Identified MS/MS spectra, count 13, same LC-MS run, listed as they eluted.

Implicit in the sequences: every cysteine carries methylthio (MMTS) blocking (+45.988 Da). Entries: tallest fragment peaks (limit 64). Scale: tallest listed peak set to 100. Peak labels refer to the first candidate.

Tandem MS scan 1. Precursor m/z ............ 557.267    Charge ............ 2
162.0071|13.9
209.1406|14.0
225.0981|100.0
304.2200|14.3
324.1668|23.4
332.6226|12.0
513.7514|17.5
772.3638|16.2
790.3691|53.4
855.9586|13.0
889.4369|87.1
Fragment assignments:
225.10,b2
324.17,b3
513.75,y8++
772.36,y6-H2O
790.37,y6
889.44,y7
Peptide candidates:
- SHVQTEQER: 0.90

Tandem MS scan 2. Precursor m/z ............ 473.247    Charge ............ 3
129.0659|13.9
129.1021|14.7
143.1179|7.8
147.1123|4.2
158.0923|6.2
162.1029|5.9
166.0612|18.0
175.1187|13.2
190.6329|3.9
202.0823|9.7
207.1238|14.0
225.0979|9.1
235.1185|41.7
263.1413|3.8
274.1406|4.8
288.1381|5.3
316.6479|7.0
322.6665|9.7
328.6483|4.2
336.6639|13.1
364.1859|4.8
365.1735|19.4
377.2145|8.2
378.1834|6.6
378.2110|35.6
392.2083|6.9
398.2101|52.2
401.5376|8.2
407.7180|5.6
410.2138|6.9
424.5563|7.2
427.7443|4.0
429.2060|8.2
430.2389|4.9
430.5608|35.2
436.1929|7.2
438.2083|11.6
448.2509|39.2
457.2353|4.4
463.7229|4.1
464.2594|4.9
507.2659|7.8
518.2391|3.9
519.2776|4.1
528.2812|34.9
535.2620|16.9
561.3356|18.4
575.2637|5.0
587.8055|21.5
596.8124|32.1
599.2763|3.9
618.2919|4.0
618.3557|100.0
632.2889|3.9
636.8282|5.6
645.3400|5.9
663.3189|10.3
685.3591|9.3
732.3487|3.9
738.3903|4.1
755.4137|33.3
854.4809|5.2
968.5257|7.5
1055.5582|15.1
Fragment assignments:
129.07,b2
158.09,y1-NH3
175.12,y1
202.08,int. SN
207.12,int. PH-CO
225.10,int. HS
235.12,int. PH
274.14,int. ATT
377.21,y3
378.21,y7++
398.21,y11+++
427.74,y8++
429.21,b9++
430.24,y4-H2O
430.56,y12+++
436.19,int. PHSN
438.21,int. HSNV
448.25,y4
519.28,y10-H2O++
528.28,y10++
535.26,int. PHSNV
561.34,y5
587.81,y11-H2O++
596.81,y11++
618.36,y6
636.83,y12-NH3++
645.34,y12++
663.32,b7
738.39,y7-NH3
755.41,y7
854.48,y8
968.53,y9
1055.56,y10
Peptide candidates:
- GAPHSNVHGIATTR: 0.99
Protein match: Uncharacterized protein (AXG93_3052s1140, A0A176WJ33) | Location: 77-90

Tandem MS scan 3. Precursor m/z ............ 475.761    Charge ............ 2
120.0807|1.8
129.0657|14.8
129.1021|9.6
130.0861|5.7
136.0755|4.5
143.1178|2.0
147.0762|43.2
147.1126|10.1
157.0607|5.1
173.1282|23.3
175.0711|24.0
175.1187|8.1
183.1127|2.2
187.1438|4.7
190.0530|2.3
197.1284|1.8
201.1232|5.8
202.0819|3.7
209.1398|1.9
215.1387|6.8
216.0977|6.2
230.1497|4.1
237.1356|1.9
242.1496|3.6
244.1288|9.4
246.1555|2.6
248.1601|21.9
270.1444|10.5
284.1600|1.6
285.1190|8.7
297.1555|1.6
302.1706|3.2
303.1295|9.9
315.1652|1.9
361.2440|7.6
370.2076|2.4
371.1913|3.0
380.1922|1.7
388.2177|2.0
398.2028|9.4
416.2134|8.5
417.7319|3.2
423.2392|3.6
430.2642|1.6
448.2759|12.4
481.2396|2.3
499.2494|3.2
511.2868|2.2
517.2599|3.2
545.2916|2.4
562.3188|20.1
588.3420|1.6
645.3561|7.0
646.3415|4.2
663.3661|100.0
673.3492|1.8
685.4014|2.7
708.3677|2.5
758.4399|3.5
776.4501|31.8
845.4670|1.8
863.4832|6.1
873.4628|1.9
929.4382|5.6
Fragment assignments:
129.10,y1-H2O
130.09,y1-NH3
147.08,a2
147.11,y1
157.06,b2-H2O
173.13,int. SI-CO
175.07,b2
183.11,int. SI-H2O
187.14,int. IT-CO
197.13,int. IT-H2O
201.12,int. SI
202.08,int. NS
215.14,int. IT
216.10,int. TN
230.15,y2-H2O
248.16,y2
270.14,b3-H2O
284.16,int. SIT-H2O
285.12,int. TNS-H2O
297.16,int. NSL-H2O
302.17,int. SIT
303.13,int. TNS
315.17,int. NSL
361.24,y3
371.19,b4-H2O
416.21,int. SITN
423.24,y8-H2O++
430.26,y4-H2O
448.28,y4
545.29,y5-NH3
562.32,y5
645.36,y6-H2O
646.34,y6-NH3
663.37,y6
758.44,y7-H2O
776.45,y7
845.47,y8-H2O
863.48,y8
Peptide candidates:
- SSITNSLTK: 0.99

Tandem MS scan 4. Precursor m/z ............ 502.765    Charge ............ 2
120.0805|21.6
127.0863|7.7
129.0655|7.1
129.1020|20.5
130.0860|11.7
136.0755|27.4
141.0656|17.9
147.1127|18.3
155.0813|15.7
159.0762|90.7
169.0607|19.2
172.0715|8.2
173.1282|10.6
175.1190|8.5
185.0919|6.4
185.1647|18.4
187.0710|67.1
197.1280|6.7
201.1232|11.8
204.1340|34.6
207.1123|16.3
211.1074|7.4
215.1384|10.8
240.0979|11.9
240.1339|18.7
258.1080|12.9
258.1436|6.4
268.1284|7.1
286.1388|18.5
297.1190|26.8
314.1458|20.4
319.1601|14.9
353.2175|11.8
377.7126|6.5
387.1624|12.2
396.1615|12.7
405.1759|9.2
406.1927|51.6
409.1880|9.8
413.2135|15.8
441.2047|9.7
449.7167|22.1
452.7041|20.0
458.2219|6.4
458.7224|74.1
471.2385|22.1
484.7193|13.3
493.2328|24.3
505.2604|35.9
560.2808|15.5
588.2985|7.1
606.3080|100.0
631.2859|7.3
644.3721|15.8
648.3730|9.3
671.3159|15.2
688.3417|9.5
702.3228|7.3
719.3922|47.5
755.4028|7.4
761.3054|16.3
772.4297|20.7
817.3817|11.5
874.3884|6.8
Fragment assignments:
129.10,y1-H2O
130.09,y1-NH3
147.11,y1
159.08,a2
169.06,b2-H2O
173.13,int. TV-CO
187.07,b2
197.13,int. IT-H2O
201.12,int. TV
204.13,y2
215.14,int. IT
258.14,a3
268.13,b3-H2O
286.14,b3
319.16,y3
406.19,y4
505.26,y5
588.30,y6-H2O
606.31,y6
719.39,y7
Peptide candidates:
- EGVITVSDGK: 0.99

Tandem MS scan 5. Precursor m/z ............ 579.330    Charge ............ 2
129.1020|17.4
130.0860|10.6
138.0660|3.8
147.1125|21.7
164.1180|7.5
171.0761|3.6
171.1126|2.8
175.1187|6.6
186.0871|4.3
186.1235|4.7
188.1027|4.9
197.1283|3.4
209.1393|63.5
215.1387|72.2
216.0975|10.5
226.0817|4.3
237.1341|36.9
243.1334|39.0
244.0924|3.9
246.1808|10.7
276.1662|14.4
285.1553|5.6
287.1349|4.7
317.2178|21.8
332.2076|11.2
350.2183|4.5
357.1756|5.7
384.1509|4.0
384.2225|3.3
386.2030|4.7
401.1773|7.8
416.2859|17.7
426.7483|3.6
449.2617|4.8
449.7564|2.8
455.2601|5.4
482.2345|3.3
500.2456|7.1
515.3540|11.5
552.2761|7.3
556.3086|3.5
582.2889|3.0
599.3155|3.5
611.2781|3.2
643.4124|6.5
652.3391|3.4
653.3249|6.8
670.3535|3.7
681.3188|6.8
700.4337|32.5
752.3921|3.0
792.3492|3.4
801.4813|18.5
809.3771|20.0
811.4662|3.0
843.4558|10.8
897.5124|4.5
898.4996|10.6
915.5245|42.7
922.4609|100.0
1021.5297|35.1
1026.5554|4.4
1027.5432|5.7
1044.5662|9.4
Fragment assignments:
129.10,y1-H2O
130.09,y1-NH3
147.11,y1
171.11,int. VA
186.09,int. GQ
188.10,int. NT-CO
215.14,a2
216.10,int. NT
226.08,int. EN-H2O
243.13,b2
244.09,int. EN
246.18,y2
285.16,int. GQV
287.13,int. TGQ
317.22,y3
357.18,b3
384.22,int. GQVV
386.20,int. TGQV
401.18,int. NTGQ
416.29,y4
449.26,y9-H2O++
449.76,y9-NH3++
515.35,y5
643.41,y6
700.43,y7
801.48,y8
897.51,y9-H2O
898.50,y9-NH3
915.52,y9
1026.56,y10-H2O
1027.54,y10-NH3
1044.57,y10
Peptide candidates:
- LENTGQVVAVK: 0.99
Protein match: non-specific serine/threonine protein kinase (Mp_3g18020, A0AAF6B223) | Location: 120-130
Apparently also in the isolation window: HVIQEFETR, charge 2, m/z 579.80; its peaks: y1 175.12, b2 237.13, y2 276.17, b3 350.22, y4 552.28, y5 681.32, y6 809.38, y7 922.46, y8 1021.53

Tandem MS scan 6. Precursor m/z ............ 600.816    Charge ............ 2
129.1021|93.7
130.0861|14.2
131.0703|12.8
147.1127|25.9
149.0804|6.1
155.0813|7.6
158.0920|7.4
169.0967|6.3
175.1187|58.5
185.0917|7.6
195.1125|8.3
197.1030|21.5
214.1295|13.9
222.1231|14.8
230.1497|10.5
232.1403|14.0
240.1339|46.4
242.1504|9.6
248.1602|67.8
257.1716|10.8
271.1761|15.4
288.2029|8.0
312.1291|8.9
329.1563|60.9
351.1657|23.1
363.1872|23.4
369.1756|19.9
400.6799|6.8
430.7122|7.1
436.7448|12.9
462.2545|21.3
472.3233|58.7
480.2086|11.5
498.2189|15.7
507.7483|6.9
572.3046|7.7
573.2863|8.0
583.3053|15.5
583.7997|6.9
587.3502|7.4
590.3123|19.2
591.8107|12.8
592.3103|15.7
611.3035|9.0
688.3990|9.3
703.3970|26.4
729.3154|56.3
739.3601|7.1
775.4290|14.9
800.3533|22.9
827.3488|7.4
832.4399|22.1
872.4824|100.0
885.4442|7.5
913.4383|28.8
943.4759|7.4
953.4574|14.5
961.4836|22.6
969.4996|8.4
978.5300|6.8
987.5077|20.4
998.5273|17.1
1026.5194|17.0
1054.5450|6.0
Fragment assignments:
158.09,y1-NH3
175.12,y1
185.09,int. PS
197.10,b2-NH3
214.13,b2
271.18,y2-NH3
288.20,y2
312.13,b3-NH3
329.16,b3
400.68,b8++
436.74,y8++
472.32,y4
572.30,y10++
587.35,y5
591.81,precursor-H2O++
592.31,precursor-NH3++
688.40,y6
729.32,b7
775.43,y7
800.35,b8
872.48,y8
885.44,a9
913.44,b9
969.50,y9-H2O
987.51,y9
998.53,a10
1026.52,b10
Peptide candidates:
- GRDPSTDALLR: 0.90
Protein match: oligopeptidase A (AXG93_4079s1310, A0A176VT97) | Location: 800-810

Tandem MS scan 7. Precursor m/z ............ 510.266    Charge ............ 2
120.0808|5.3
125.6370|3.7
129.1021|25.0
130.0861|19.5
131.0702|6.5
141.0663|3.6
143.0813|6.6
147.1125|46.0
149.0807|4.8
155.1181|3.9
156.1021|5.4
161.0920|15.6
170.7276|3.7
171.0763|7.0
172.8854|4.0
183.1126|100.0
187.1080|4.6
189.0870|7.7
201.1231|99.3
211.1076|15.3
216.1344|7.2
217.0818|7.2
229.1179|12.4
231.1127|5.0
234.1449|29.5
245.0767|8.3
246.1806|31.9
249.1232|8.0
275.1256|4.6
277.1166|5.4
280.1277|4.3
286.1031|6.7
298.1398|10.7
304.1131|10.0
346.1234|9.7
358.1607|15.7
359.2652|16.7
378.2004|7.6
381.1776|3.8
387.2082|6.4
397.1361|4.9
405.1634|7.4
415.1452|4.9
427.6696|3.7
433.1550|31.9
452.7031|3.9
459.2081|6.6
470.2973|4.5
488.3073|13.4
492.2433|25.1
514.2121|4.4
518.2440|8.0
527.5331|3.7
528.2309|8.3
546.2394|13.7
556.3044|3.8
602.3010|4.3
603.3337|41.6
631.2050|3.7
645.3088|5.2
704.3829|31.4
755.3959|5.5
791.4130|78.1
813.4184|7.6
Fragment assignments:
129.10,y1-H2O
130.09,y1-NH3
147.11,y1
161.09,int. ST-CO
171.08,int. ST-H2O
187.11,int. VS
189.09,int. ST
201.12,a2
211.11,b2-H2O
217.08,int. TD
229.12,b2
245.08,int. DE
246.18,y2
286.10,int. STD-H2O
298.14,b3-H2O
304.11,int. STD
346.12,int. TDE
358.16,int. DEI
359.27,y3
387.21,y7-H2O++
433.16,int. STDE
459.21,int. TDEI
470.30,y4-H2O
488.31,y4
514.21,b5-H2O
603.33,y5
704.38,y6
791.41,y7
Peptide candidates:
- EVSTDEIVK: 0.99
Protein match: ABC transporter B family member 28 (Mp_6g21450, A0AAF6BUJ3) | Location: 624-632

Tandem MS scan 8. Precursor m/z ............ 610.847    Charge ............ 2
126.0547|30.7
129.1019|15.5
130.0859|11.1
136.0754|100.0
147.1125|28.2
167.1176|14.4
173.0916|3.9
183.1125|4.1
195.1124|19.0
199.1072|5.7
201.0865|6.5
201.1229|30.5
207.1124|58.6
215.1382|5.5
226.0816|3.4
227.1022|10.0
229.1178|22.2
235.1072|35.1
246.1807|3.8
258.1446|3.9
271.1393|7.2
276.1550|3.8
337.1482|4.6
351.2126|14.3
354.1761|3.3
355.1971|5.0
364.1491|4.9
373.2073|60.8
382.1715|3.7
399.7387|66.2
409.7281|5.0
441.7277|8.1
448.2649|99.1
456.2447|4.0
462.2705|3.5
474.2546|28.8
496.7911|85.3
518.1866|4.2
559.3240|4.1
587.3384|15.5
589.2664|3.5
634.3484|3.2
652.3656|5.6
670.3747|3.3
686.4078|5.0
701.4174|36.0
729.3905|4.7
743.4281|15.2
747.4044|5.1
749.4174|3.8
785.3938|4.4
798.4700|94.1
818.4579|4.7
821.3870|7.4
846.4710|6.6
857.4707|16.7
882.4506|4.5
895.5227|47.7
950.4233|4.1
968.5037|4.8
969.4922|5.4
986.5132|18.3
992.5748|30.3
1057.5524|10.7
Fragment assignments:
129.10,y1-H2O
130.09,y1-NH3
147.11,y1
167.12,int. PP-CO
195.11,int. PP
199.11,int. EP-CO
201.12,a2
227.10,int. EP
229.12,b2
246.18,y2
258.14,int. AVS
351.21,y7++
355.20,int. PAVS
399.74,y8++
448.26,y9++
456.24,int. PAVST
462.27,int. PPPAV
496.79,y10++
559.32,int. PPPPAV
587.34,y6-NH3
701.42,y7
798.47,y8
895.52,y9
992.57,y10
Peptide candidates:
- VEPPPPAVSTVK: 0.99
Apparently also in the isolation window: YAENGVITPEK, charge 2, m/z 610.81; its peaks: b2 235.11, y2 276.16, b3 364.15, y3 373.21, y4 474.25, y6 686.41, y7 743.43, y8 857.47, y9 986.51, y10 1057.55

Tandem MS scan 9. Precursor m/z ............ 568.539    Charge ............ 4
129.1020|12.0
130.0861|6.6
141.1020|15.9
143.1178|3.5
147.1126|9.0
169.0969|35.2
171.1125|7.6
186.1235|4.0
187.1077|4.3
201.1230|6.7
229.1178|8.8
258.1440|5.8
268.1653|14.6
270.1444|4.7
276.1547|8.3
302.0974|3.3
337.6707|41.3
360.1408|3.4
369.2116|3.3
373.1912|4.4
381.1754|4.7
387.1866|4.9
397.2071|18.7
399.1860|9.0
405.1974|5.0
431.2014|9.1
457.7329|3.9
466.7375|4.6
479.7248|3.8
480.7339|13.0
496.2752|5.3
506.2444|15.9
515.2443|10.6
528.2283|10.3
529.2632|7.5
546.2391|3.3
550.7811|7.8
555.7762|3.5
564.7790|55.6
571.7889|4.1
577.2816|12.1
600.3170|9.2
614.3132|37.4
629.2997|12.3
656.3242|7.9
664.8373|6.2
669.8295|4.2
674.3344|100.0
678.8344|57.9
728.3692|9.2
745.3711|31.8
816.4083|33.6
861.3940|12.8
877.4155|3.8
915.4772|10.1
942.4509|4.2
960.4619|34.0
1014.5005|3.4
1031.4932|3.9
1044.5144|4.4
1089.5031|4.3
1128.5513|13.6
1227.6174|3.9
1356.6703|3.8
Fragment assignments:
129.10,b2++
130.09,y1-NH3
141.10,int. PA-CO
143.12,int. AV-CO
147.11,y1
169.10,int. PA
171.11,int. AV
201.12,int. VE-CO
229.12,int. VE
258.14,y2-H2O
268.17,int. VPA
270.14,int. PAT
276.15,y2
302.10,int. GED
337.67,y6++
360.14,int. TEE
373.19,y7++
387.19,y3-H2O
397.21,int. PAVE
399.19,int. PATE
405.20,y3
431.20,b8++
480.73,b9++
496.28,int. PAVEV
506.24,y4
528.23,int. PATEE
529.26,b10++
555.78,b11-H2O++
564.78,b11++
577.28,y5
614.31,b12++
656.32,y6-H2O
669.83,b13-H2O++
674.33,y6
678.83,b13++
728.37,b14++
745.37,y7
816.41,y8
861.39,b8
915.48,y9
942.45,b9-H2O
960.46,b9
1044.51,y10
1128.55,b11
1227.62,b12
1356.67,b13
Peptide candidates:
- KKDTSGEDVPAVEVAAPATEEK: 0.99
Protein match: Nop domain-containing protein (AXG93_3105s1200, A0A176WKQ4) | Location: 579-600

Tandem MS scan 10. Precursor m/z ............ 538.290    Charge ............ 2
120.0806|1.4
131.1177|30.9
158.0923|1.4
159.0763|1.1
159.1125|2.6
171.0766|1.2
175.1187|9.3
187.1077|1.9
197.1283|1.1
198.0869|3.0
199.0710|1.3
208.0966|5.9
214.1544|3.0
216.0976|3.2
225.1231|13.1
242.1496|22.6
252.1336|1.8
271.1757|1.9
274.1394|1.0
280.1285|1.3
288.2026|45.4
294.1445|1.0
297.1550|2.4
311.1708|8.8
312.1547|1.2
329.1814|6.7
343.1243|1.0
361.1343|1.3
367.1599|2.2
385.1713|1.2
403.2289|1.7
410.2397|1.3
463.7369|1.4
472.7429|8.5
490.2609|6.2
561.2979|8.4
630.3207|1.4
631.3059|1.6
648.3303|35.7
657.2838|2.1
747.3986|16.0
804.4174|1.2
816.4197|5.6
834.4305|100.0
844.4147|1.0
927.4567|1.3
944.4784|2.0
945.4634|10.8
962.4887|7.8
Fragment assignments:
158.09,y1-NH3
159.08,int. SA
159.11,int. SV-CO
175.12,y1
187.11,int. SV
198.09,int. QS-H2O
214.15,a2
216.10,int. QS
225.12,b2-NH3
242.15,b2
271.18,y2-NH3
274.14,int. SVS
288.20,y2
311.17,b3-H2O
312.15,b3-NH3
329.18,b3
361.13,int. SASD
403.23,y3
410.24,b4-H2O
472.74,y9-H2O++
490.26,y4
561.30,y5
630.32,y6-H2O
631.31,y6-NH3
648.33,y6
747.40,y7
816.42,y8-H2O
834.43,y8
944.48,y9-H2O
945.46,y9-NH3
962.49,y9
Peptide candidates:
- IQSVSASDLR: 0.99
Protein match: dynamin GTPase (AXG93_1838s1110, A0A176WGT2) | Location: 97-106

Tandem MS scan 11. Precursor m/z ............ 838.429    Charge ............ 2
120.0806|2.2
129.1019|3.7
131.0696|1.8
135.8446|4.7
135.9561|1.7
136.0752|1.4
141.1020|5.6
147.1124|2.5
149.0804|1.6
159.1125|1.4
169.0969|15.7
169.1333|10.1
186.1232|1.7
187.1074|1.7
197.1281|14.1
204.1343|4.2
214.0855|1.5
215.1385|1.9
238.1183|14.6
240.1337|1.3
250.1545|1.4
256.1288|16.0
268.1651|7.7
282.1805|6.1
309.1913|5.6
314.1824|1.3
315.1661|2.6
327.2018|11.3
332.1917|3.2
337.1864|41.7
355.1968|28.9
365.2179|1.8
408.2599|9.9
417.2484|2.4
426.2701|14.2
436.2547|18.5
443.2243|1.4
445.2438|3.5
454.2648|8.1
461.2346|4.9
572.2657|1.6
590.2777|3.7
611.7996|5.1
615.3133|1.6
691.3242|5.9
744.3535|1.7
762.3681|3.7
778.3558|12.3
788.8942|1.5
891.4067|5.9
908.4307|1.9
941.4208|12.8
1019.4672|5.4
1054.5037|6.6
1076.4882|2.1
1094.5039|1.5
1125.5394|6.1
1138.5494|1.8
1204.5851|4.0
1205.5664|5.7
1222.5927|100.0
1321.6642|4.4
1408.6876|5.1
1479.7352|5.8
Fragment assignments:
129.10,y1-H2O
136.08,immonium Y
141.10,int. PA-CO
147.11,y1
169.10,int. PA
169.13,a2
186.12,y2-H2O
187.11,y2-NH3
197.13,b2
204.13,y2
238.12,int. PAS-H2O
250.15,b3-H2O
256.13,int. PAS
268.17,b3
282.18,int. PAL
314.18,y3-H2O
315.17,y3-NH3
327.20,a4
332.19,y3
337.19,b4-H2O
355.20,b4
426.27,a5
436.25,b5-H2O
443.22,y4-H2O
445.24,int. PALY
454.26,b5
461.23,y4
572.27,y5-H2O
590.28,y5
611.80,y11++
691.32,y6
778.36,y7
788.89,y15++
941.42,y8
1054.50,y9
1125.54,y10
1204.59,y11-H2O
1205.57,y11-NH3
1222.59,y11
1321.66,y12
1408.69,y13
1479.74,y14
Peptide candidates:
- VPASVPALYSTEEQGK: 0.99
Protein match: Uncharacterized protein (AXG93_1823s1020, A0A176VWK6) | Location: 1624-1639

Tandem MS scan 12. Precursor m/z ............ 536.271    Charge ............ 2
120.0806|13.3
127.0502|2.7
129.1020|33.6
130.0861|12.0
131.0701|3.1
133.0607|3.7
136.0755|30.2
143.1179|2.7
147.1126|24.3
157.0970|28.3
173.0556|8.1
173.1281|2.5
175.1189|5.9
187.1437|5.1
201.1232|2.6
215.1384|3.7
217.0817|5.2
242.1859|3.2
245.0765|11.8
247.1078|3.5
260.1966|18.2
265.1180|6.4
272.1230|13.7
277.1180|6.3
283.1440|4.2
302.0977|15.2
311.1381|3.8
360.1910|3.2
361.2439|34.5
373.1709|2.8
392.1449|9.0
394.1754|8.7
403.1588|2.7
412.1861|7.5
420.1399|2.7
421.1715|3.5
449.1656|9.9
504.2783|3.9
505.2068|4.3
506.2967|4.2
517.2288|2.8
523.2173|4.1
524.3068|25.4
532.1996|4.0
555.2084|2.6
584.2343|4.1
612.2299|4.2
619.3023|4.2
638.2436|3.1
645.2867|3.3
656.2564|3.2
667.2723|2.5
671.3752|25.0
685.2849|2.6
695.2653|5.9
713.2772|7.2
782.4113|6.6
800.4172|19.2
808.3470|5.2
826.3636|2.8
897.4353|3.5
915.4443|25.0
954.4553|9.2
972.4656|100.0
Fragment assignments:
120.08,immonium F
129.10,a2
130.09,y1-NH3
136.08,immonium Y
147.11,y1
157.10,b2
173.06,int. GD
187.14,int. TL-CO
215.14,int. TL
217.08,int. DE-CO
242.19,y2-H2O
245.08,int. DE
247.11,int. YT-H2O
260.20,y2
265.12,int. YT
272.12,b3
277.12,int. EF
283.14,int. FY-CO
302.10,int. GDE
311.14,int. FY
361.24,y3
392.14,int. DEF
394.18,int. FYT-H2O
412.19,int. FYT
449.17,int. GDEF
506.30,y4-H2O
524.31,y4
555.21,int. DEFY
671.38,y5
782.41,y6-H2O
800.42,y6
897.44,y7-H2O
915.44,y7
954.46,y8-H2O
972.47,y8
Peptide candidates:
- VGDEFYTLK: 0.99

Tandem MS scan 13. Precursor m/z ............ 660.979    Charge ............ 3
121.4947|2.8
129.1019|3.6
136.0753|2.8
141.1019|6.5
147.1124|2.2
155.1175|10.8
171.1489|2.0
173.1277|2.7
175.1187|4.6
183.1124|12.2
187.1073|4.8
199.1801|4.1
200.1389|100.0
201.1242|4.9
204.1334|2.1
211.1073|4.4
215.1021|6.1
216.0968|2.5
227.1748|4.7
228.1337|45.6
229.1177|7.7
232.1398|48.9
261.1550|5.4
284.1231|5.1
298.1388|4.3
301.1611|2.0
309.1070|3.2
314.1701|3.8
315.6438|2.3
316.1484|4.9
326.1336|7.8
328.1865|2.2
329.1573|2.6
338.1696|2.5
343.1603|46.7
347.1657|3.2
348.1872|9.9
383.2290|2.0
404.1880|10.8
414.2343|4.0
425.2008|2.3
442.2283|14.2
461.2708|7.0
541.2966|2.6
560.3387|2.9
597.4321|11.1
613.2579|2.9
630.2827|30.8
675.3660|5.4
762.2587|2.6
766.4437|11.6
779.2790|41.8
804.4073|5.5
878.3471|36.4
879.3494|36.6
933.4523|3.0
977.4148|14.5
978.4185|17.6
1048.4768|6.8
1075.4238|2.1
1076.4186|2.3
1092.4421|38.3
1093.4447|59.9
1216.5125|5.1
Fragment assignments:
129.10,y1-H2O
147.11,y1
187.11,y2-NH3
201.12,a2
204.13,y2
211.11,b2-H2O
229.12,b2
261.16,y3
298.14,b3-H2O
316.15,b3
348.19,y4
461.27,y5
560.34,y6
675.37,y7
804.41,y8
933.45,b9
1048.48,b10
Peptide candidates:
- LDSITSTSQDEEDVLSGGK: 0.90

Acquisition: Source organism: Marchantia polymorpha. Enzyme used for proteolysis: trypsin. Mass spectrometer Orbitrap Exploris 480, fragmentation HCD.